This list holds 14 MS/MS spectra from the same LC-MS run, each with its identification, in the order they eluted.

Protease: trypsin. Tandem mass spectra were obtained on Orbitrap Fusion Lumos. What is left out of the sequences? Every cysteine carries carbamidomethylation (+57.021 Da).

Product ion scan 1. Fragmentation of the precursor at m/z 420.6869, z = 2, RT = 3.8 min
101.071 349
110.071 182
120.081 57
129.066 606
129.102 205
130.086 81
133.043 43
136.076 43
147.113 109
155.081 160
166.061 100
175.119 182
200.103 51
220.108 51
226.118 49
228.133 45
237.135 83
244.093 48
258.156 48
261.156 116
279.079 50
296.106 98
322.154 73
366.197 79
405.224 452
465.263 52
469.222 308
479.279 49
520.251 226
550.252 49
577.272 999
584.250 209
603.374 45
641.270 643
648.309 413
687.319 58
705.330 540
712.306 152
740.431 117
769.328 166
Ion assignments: 175.119 (y1) | 322.154 (y2) | 469.222 (y3) | 584.250 (y4) | 641.270 (y5) | 712.306 (y6) | 769.328 (y7) | 129.066 (b2) | 200.103 (b3) | 258.156 (y2-CH4SO) | 405.224 (y3-CH4SO) | 520.251 (y4-CH4SO) | 577.272 (y5-CH4SO) | 648.309 (y6-CH4SO) | 705.330 (y7-CH4SO) | 101.071 (a2) | 244.093 (int(AGD)) | 120.081 (imm(F))
ID: AGAGDFM(ox)R, 0.99
Intensity explained: 75%

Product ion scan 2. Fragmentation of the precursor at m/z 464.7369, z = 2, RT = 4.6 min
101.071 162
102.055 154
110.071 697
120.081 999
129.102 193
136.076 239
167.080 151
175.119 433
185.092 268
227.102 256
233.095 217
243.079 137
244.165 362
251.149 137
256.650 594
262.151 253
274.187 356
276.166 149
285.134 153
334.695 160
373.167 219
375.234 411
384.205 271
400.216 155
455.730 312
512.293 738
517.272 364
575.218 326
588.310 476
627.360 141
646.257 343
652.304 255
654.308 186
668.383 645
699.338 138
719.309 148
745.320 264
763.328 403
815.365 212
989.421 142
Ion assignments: 175.119 (y1) | 262.151 (y2) | 375.234 (y3) | 512.293 (y4) | 256.650 (y4^2) | 668.383 (y6) | 334.695 (y6^2) | 400.216 (y7^2) | 243.079 (b2-H2O) | 102.055 (a1) | 233.095 (a2) | 455.730 (precursor-H2O^2) | 251.149 (int(HI)) | 110.071 (imm(H))
ID: EMGVHISR, 0.99
Intensity explained: 41%

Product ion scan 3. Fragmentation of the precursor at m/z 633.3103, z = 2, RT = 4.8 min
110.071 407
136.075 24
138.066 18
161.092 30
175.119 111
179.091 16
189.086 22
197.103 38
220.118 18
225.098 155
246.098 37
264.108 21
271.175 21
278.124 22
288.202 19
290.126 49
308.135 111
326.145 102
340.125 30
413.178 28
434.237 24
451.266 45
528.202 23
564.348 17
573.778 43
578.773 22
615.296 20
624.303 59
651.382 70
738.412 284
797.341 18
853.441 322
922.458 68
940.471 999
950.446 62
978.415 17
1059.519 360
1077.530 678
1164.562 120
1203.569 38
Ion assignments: 175.119 (y1) | 288.202 (y2) | 451.266 (y3) | 564.348 (y4) | 651.382 (y5) | 738.412 (y6) | 853.441 (y7) | 940.471 (y8) | 1077.530 (y9) | 1164.562 (y10) | 189.086 (b2) | 326.145 (b3) | 413.178 (b4) | 528.202 (b5) | 978.415 (b9) | 271.175 (y2-NH3) | 434.237 (y3-NH3) | 922.458 (y8-H2O) | 1059.519 (y9-H2O) | 573.778 (y10-H2O^2) | 308.135 (b3-H2O) | 797.341 (b8-H2O) | 161.092 (a2) | 624.303 (precursor-H2O^2) | 197.103 (int(SH-CO)) | 225.098 (int(SH)) | 340.125 (int(HSD)) | 110.071 (imm(H)) | 136.075 (imm(Y))
ID: TSHSDSSIYLR, 0.85; TSHSDSSIYIR, 0.10
Intensity explained: 93%

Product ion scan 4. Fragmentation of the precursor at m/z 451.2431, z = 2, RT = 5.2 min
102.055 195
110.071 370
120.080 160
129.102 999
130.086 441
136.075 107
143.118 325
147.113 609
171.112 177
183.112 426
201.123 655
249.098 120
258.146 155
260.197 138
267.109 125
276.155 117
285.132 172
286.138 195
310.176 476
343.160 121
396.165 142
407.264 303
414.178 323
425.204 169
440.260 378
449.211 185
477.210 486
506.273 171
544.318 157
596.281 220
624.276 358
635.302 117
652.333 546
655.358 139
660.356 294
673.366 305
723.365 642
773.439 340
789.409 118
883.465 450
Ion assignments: 147.113 (y1) | 260.197 (y2) | 407.264 (y3) | 544.318 (y4) | 673.366 (y5) | 129.102 (y1-H2O) | 130.086 (y1-NH3) | 655.358 (y5-H2O) | 477.210 (b4-H2O) | 624.276 (b5-H2O) | 102.055 (a1) | 201.123 (a2) | 396.165 (int(EHF-H2O)) | 414.178 (int(EHF)) | 110.071 (imm(H)) | 120.080 (imm(F))
ID: EVEHFLK, 0.99
Intensity explained: 48%

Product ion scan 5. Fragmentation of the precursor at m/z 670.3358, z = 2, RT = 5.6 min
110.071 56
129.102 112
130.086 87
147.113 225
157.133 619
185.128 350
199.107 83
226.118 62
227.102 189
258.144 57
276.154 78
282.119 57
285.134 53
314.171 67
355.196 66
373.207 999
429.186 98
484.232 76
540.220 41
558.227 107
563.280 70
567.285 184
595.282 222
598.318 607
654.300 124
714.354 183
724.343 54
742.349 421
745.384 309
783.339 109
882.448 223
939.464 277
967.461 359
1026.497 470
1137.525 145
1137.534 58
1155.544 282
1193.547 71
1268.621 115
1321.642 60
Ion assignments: 147.113 (y1) | 276.154 (y2) | 373.207 (y3) | 598.318 (y5) | 745.384 (y6) | 882.448 (y7) | 939.464 (y8) | 1026.497 (y9) | 1155.544 (y10) | 1268.621 (y11) | 185.128 (b2) | 314.171 (b3) | 595.282 (b6) | 742.349 (b7) | 967.461 (b9) | 484.232 (b9^2) | 1193.547 (b11) | 129.102 (y1-H2O) | 130.086 (y1-NH3) | 258.144 (y2-H2O) | 355.196 (y3-H2O) | 1137.534 (y10-H2O) | 724.343 (b7-H2O) | 157.133 (a2) | 567.285 (a6) | 714.354 (a7) | 199.107 (int(PE-CO)) | 226.118 (int(PQ)) | 227.102 (int(PE)) | 282.119 (int(SGH)) | 285.134 (int(HF)) | 429.186 (int(SGHF)) | 110.071 (imm(H))
ID: ALESGHFPQPEK, 0.99
Intensity explained: 92%

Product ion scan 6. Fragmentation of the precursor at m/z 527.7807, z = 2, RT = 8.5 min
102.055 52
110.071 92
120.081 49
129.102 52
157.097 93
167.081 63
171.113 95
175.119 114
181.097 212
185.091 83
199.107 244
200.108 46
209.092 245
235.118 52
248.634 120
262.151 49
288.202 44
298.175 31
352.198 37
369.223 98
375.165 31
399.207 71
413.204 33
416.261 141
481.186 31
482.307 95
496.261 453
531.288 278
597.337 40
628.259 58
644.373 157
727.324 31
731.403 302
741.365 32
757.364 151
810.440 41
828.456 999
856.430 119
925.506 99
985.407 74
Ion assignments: 175.119 (y1) | 288.202 (y2) | 416.261 (y3) | 531.288 (y4) | 644.373 (y5) | 731.403 (y6) | 828.456 (y7) | 925.506 (y8) | 810.440 (y7-H2O) | 209.092 (b2-H2O) | 102.055 (a1) | 199.107 (a2) | 157.097 (int(PS-CO)) | 167.081 (int(PS-H2O)) | 185.091 (int(PS)) | 298.175 (int(PSL)) | 413.204 (int(PSLD))
ID: EPPSLDQLR, 0.99
Intensity explained: 59%
Likely interfering peptide: DPMHFVEEVPHSR/3 at m/z 527.25, with 262.151 (y2) | 399.207 (y3) | 481.186 (b4) | 496.261 (y4) | 727.324 (b6) | 985.407 (b8)

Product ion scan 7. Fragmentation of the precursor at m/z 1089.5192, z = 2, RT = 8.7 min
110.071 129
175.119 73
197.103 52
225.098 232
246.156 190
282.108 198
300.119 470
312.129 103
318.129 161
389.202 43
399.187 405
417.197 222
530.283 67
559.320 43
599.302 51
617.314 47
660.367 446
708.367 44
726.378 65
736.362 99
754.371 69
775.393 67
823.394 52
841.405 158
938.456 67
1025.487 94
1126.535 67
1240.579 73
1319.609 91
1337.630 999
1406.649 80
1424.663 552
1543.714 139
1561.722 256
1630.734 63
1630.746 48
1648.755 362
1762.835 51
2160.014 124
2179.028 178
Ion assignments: 175.119 (y1) | 246.156 (y2) | 559.320 (y5) | 660.367 (y6) | 775.393 (y7) | 1025.487 (y9) | 1126.535 (y10) | 1337.630 (y12) | 1424.663 (y13) | 1561.722 (y14) | 1648.755 (y15) | 318.129 (b3) | 417.197 (b4) | 530.283 (b5) | 617.314 (b6) | 754.371 (b7) | 841.405 (b8) | 938.456 (b9) | 1240.579 (b12) | 1319.609 (y12-H2O) | 1406.649 (y13-H2O) | 1543.714 (y14-H2O) | 1630.746 (y15-H2O) | 300.119 (b3-H2O) | 399.187 (b4-H2O) | 599.302 (b6-H2O) | 736.362 (b7-H2O) | 823.394 (b8-H2O) | 389.202 (a4) | 726.378 (a7) | 197.103 (int(SH-CO)) | 225.098 (int(SH)) | 312.129 (int(SHS)) | 110.071 (imm(H))
ID: DTTVISHSPNTSYDTALEAR, 0.99
Intensity explained: 90%

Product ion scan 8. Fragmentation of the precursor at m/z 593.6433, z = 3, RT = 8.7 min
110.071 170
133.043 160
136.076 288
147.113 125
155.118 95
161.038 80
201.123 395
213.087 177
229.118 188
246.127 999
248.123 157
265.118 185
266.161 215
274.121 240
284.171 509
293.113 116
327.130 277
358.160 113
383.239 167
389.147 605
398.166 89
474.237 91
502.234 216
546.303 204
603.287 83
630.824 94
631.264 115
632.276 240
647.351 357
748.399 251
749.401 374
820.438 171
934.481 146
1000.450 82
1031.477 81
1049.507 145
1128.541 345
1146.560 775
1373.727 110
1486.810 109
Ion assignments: 147.113 (y1) | 630.824 (y11^2) | 1373.727 (y12) | 1486.810 (y13) | 293.113 (b2) | 265.118 (a2) | 136.076 (imm(Y))
ID: YELLSEENKENGIIK, 0.90
Intensity explained: 11%

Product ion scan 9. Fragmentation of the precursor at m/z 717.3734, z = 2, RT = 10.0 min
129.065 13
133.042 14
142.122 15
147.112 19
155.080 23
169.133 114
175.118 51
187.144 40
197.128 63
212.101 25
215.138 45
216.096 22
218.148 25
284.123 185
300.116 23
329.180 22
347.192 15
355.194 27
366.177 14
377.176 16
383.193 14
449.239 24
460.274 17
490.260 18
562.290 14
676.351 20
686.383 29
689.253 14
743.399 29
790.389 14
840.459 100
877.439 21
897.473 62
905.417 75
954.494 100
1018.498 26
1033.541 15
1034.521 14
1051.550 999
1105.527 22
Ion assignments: 175.118 (y1) | 377.176 (y3) | 490.260 (y4) | 686.383 (y6) | 743.399 (y7) | 840.459 (y8) | 897.473 (y9) | 449.239 (y9^2) | 954.494 (y10) | 1051.550 (y11) | 284.123 (b3) | 383.193 (b4) | 1033.541 (y11-H2O) | 1034.521 (y11-NH3) | 355.194 (a4) | 155.080 (int(PG)) | 169.133 (int(PV-CO)) | 197.128 (int(PV)) | 212.101 (int(PGG)) | 366.177 (int(PGGPG))
ID: DAPVPGGPGPVLSDR, 0.99
Intensity explained: 80%

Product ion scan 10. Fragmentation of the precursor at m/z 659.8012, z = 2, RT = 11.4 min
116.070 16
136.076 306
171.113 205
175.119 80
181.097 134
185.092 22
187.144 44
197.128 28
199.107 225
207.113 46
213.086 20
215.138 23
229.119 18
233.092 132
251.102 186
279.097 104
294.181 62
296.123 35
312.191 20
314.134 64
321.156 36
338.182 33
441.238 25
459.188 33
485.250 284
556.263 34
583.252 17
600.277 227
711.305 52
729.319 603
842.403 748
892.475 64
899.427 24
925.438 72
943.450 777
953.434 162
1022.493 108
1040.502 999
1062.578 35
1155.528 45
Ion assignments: 175.119 (y1) | 338.182 (y2) | 485.250 (y3) | 600.277 (y4) | 729.319 (y5) | 842.403 (y6) | 943.450 (y7) | 1040.502 (y8) | 1155.528 (y9) | 279.097 (b2) | 321.156 (y2-NH3) | 583.252 (y4-NH3) | 711.305 (y5-H2O) | 925.438 (y7-H2O) | 1022.493 (y8-H2O) | 459.188 (b4-H2O) | 251.102 (a2) | 171.113 (int(PT-CO)) | 181.097 (int(PT-H2O)) | 185.092 (int(DP-CO)) | 187.144 (int(TI-CO)) | 197.128 (int(TI-H2O)) | 199.107 (int(PT)) | 213.086 (int(DP)) | 215.138 (int(TI)) | 294.181 (int(PTI-H2O)) | 296.123 (int(DPT-H2O)) | 312.191 (int(PTI)) | 314.134 (int(DPT)) | 556.263 (int(PTIED)) | 136.076 (imm(Y))
ID: YDPTIEDFYR, 0.99
Intensity explained: 92%

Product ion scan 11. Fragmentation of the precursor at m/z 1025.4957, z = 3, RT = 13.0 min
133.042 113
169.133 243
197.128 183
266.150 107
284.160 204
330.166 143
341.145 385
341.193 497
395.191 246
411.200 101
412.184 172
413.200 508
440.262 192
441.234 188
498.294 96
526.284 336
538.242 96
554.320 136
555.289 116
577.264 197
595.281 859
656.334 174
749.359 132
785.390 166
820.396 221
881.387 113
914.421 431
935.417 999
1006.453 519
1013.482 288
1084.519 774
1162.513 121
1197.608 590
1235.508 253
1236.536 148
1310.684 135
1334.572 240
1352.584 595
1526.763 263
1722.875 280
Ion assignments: 341.193 (y3) | 440.262 (y4) | 555.289 (y5) | 656.334 (y6) | 785.390 (y7) | 914.421 (y8) | 1013.482 (y9) | 1084.519 (y10) | 1197.608 (y11) | 1310.684 (y12) | 1526.763 (y14) | 1722.875 (y16) | 595.281 (b8) | 749.359 (b10) | 820.396 (b11) | 935.417 (b12) | 1006.453 (b13) | 1352.584 (b16) | 577.264 (b8-H2O) | 1235.508 (b15-H2O) | 1334.572 (b16-H2O) | 169.133 (int(VP-CO)) | 197.128 (int(VP)) | 266.150 (int(SVP-H2O)) | 284.160 (int(SVP)) | 330.166 (int(SEI)) | 341.145 (int(PGAD)) | 412.184 (int(PGADA)) | 413.200 (int(PVSE)) | 526.284 (int(PVSEI)) | 133.042 (imm(C(cam)))
ID: SPGPGAGAPGADACSVPVSEIIAVEETDVHGK, 0.90; PSGPGAGAPGADACSVPVSEIIAVEETDVHGK, 0.05
Intensity explained: 89%

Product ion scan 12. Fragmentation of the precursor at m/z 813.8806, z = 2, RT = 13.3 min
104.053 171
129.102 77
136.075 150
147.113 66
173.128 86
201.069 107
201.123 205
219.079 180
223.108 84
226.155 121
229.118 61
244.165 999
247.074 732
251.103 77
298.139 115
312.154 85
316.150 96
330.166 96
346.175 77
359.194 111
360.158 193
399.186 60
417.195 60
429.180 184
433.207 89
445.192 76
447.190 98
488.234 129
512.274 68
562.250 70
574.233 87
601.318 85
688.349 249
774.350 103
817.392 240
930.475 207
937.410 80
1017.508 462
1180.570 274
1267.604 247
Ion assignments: 147.113 (y1) | 244.165 (y2) | 359.194 (y3) | 488.234 (y4) | 601.318 (y5) | 688.349 (y6) | 817.392 (y7) | 930.475 (y8) | 1017.508 (y9) | 1180.570 (y10) | 1267.604 (y11) | 247.074 (b2) | 360.158 (b3) | 447.190 (b4) | 129.102 (y1-H2O) | 226.155 (y2-H2O) | 429.180 (b4-H2O) | 219.079 (a2) | 173.128 (int(LS-CO)) | 201.123 (int(LS)) | 223.108 (int(SY-CO)) | 229.118 (int(DL)) | 251.103 (int(SY)) | 298.139 (int(DLS-H2O)) | 312.154 (int(SLE-H2O)) | 316.150 (int(DLS)) | 330.166 (int(SLE)) | 417.195 (int(SLES)) | 445.192 (int(SIED)) | 104.053 (imm(M)) | 136.075 (imm(Y))
ID: MDLSYSLESIEDPK, 0.99
Intensity explained: 89%

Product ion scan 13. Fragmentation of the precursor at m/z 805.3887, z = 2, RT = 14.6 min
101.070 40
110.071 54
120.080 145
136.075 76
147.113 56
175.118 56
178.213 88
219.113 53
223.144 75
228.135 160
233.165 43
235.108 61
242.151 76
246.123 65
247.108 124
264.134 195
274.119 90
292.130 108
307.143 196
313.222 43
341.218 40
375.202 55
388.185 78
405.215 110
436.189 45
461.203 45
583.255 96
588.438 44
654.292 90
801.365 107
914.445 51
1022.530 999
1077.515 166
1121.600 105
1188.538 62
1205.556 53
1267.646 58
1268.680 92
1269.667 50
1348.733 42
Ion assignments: 147.113 (y1) | 307.143 (y2) | 436.189 (y3) | 583.255 (y4) | 654.292 (y5) | 801.365 (y6) | 914.445 (y7) | 1077.515 (y8) | 1205.556 (y9) | 292.130 (b2) | 405.215 (b3) | 1188.538 (y9-NH3) | 274.119 (b2-H2O) | 388.185 (b3-NH3) | 101.070 (a1) | 264.134 (a2) | 219.113 (int(FA)) | 242.151 (int(IQ)) | 120.080 (imm(F)) | 136.075 (imm(Y))
ID: QYIQYLFAFECK, 0.99
Intensity explained: 45%

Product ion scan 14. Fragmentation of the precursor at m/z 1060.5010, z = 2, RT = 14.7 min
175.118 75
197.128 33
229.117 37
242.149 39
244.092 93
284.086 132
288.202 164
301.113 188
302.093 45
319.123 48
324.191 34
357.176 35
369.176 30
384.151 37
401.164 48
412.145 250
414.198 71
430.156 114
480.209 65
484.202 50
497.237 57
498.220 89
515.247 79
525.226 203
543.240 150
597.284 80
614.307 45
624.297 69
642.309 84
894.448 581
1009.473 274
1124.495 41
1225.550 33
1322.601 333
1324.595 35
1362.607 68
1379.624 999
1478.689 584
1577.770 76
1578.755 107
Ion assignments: 175.118 (y1) | 288.202 (y2) | 894.448 (y7) | 1009.473 (y8) | 1124.495 (y9) | 1225.550 (y10) | 1322.601 (y11) | 1379.624 (y12) | 1478.689 (y13) | 1577.770 (y14) | 430.156 (b4) | 543.240 (b5) | 642.309 (b6) | 1362.607 (y12-NH3) | 284.086 (b3-H2O) | 412.145 (b4-H2O) | 525.226 (b5-H2O) | 624.297 (b6-H2O) | 515.247 (a5) | 242.149 (int(QL)) | 244.092 (int(DQ)) | 301.113 (int(GDQ)) | 357.176 (int(DQL)) | 414.198 (int(GDQL))
ID: EGDQLVVGPTDDGCFLELR, 0.99
Intensity explained: 85%